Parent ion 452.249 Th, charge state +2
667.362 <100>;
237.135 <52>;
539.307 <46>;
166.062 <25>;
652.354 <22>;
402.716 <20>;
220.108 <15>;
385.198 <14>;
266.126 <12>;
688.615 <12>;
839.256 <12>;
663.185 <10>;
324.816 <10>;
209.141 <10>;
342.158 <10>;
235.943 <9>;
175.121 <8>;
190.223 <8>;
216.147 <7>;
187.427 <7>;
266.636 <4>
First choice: VHQLHNR
Certainty: 0.95
PTMs: none
Elemental formula: C38H62N16O10
Calculated monoisotopic mass: 902.4835 Da
Matched intensity: 60%
Assignments:
667.362 <100> y5;
237.135 <52> b2;
539.307 <46> y4;
166.062 <25> ?;
652.354 <22> ?;
402.716 <20> y6++;
220.108 <15> ?;
385.198 <14> ?;
266.126 <12> HQ internal;
688.615 <12> ?;
839.256 <12> ?;
663.185 <10> ?;
324.816 <10> ?;
209.141 <10> a2;
342.158 <10> ?;
235.943 <9> ?;
175.121 <8> y1;
190.223 <8> ?;
216.147 <7> ?;
187.427 <7> ?;
266.636 <4> ?

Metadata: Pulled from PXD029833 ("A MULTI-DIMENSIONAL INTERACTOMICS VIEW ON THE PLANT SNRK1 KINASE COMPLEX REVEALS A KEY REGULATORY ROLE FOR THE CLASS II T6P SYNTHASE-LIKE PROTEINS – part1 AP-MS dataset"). Sampled organism(s): Arabidopsis thaliana. Digestion protease: trypsin.